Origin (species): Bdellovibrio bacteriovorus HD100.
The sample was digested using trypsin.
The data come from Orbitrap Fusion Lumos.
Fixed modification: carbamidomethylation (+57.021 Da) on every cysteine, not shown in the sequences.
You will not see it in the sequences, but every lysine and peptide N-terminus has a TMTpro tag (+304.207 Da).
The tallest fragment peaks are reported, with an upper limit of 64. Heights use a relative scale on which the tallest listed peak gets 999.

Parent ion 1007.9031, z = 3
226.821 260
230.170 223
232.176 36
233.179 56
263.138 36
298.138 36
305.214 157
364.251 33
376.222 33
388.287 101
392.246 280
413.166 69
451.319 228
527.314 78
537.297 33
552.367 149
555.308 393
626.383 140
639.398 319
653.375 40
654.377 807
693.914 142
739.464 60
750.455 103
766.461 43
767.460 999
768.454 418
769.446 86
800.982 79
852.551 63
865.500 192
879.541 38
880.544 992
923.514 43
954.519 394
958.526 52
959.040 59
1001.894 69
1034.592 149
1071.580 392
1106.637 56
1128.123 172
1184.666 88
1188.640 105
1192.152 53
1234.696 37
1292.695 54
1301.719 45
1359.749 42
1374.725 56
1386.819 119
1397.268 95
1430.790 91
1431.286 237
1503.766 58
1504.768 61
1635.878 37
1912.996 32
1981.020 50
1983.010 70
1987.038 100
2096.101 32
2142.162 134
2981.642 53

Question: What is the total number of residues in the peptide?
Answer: The peptide is 18 residues long.

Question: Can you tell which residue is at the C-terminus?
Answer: K, lysine.

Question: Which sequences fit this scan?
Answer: SYVILPEADETLKWESTK - 0.99

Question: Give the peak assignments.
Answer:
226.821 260 n/a
230.170 223 n/a
232.176 36 n/a
233.179 56 n/a
263.138 36 internal YV
298.138 36 internal PEA
305.214 157 intact tag
364.251 33 a1
376.222 33 internal YVI
388.287 101 n/a
392.246 280 b1
413.166 69 internal PEAD
451.319 228 y1
527.314 78 a2
537.297 33 b2-H2O
552.367 149 y2
555.308 393 b2
626.383 140 a3
639.398 319 y3
653.375 40 n/a
654.377 807 b3
693.914 142 y6 2+
739.464 60 a4
750.455 103 y7 2+
766.461 43 n/a
767.460 999 b4
768.454 418 n/a
769.446 86 n/a
800.982 79 y8 2+
852.551 63 a5
865.500 192 y9 2+
879.541 38 n/a
880.544 992 b5
923.514 43 n/a
954.519 394 y5
958.526 52 y11 2+
959.040 59 n/a
1001.894 69 prec-H2O 3+
1034.592 149 b13 2+
1071.580 392 y13 2+
1106.637 56 b7
1128.123 172 y14 2+
1184.666 88 y15 2+
1188.640 105 n/a
1192.152 53 b15 2+
1234.696 37 n/a
1292.695 54 b9
1301.719 45 n/a
1359.749 42 n/a
1374.725 56 n/a
1386.819 119 y6
1397.268 95 n/a
1430.790 91 n/a
1431.286 237 n/a
1503.766 58 n/a
1504.768 61 n/a
1635.878 37 b12
1912.996 32 n/a
1981.020 50 n/a
1983.010 70 n/a
1987.038 100 n/a
2096.101 32 n/a
2142.162 134 y13
2981.642 53 n/a